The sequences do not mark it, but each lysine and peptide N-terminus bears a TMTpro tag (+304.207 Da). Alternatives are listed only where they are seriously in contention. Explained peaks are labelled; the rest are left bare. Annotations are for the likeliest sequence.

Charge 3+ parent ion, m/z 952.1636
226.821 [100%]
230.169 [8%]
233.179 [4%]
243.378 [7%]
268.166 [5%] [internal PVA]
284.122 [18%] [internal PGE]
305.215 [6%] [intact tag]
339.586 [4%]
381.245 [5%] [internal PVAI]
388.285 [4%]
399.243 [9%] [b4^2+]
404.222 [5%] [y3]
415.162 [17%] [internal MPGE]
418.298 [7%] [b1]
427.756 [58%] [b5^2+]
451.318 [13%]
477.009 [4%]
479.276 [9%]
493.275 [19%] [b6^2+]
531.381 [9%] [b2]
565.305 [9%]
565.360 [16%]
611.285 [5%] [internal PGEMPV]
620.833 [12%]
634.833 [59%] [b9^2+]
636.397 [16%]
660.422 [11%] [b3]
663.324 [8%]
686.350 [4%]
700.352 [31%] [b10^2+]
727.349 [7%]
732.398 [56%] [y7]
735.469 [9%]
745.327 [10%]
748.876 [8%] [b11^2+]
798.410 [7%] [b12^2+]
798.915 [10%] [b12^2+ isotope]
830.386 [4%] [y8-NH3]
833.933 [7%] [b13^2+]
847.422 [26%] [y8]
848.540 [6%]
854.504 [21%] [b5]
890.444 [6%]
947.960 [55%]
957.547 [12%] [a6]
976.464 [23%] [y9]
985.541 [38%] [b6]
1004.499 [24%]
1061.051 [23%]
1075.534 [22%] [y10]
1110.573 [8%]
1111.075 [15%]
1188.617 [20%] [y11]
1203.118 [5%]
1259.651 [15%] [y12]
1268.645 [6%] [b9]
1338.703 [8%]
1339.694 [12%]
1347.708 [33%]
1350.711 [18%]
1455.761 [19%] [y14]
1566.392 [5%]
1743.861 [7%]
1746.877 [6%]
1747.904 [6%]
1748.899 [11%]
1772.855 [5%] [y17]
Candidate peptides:
- LIEHGMPGEMPVAIVEN(+0.98)GTAVTQR (confident)
Cleavages seen: 17 of 23
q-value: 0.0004
Neutral mass: 2853.469 Da
Residues whose order the peaks leave open: G8-E9, G18-V21, T22-R24

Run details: Proteins were digested with trypsin. These spectra were measured on Orbitrap Fusion Lumos.